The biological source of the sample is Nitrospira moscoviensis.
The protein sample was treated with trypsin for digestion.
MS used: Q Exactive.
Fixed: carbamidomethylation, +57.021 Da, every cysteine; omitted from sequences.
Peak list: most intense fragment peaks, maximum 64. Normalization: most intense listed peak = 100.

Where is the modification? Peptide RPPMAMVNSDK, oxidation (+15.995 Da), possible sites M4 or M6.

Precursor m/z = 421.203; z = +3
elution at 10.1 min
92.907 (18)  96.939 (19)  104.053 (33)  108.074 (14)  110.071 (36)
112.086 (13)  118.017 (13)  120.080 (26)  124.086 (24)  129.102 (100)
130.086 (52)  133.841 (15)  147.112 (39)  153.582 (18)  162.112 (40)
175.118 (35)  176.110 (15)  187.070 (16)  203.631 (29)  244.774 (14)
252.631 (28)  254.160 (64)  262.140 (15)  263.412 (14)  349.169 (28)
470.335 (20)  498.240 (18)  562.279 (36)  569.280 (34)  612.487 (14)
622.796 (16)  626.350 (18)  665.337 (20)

The modification resides on M4; written in full, RPPM(+15.99)AMVNSDK. The ions b4 at 498.240 and b5 at 569.280 fit M4 and not M6.

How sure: 0.95
Assignments:
Imm-M	104.05
Imm-R-NH3	112.09
y1-H2O	129.10
y1-NH3	130.09
y1	147.11
b3^2	176.11
b2	254.16
y2	262.14
y3	349.17
b4	498.24
y5	562.28
b5	569.28